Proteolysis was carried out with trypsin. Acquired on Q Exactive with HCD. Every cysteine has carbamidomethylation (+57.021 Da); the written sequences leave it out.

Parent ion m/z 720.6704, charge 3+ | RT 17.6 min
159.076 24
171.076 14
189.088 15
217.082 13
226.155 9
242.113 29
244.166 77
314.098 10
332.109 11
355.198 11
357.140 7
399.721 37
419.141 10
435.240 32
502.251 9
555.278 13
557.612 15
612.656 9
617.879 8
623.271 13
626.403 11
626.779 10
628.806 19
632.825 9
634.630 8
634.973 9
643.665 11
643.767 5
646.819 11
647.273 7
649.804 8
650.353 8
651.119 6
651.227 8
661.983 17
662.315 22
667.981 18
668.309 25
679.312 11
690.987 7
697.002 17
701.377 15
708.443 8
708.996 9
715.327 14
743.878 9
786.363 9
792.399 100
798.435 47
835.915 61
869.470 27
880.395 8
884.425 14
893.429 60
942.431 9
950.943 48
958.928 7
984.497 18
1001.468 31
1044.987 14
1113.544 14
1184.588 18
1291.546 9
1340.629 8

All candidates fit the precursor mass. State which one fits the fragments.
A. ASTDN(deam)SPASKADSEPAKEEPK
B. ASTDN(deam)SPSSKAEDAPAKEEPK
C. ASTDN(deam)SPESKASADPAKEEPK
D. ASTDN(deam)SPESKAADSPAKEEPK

B - ASTDN(deam)SPSSKAEDAPAKEEPK. The matched b and y ions number 14 for A, 19 for B, 15 for C and 14 for D.

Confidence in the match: 99%
What each peak is: 159.076 b2, 171.076 int ST-H2O, 189.088 int ST, 217.082 int TD, 226.155 y2-H2O, 242.113 b3-H2O, 244.166 y2, 314.098 int TDN(deam)-H2O, 332.109 int TDN(deam), 355.198 y3-H2O, 357.140 b4-H2O, 399.721 y7++, 419.141 int STDN(deam), 435.240 y8++, 502.251 y4, 555.278 int PAKEE, 667.981 y19+++, 701.377 y6, 743.878 y14++, 792.399 y15++, 798.435 y7, 835.915 y16++, 869.470 y8, 884.425 y17-H2O++, 893.429 y17++, 942.431 y18-NH3++, 950.943 y18++, 958.928 b19++, 984.497 y9, 1001.468 y19++, 1044.987 y20++, 1113.544 y10, 1184.588 y11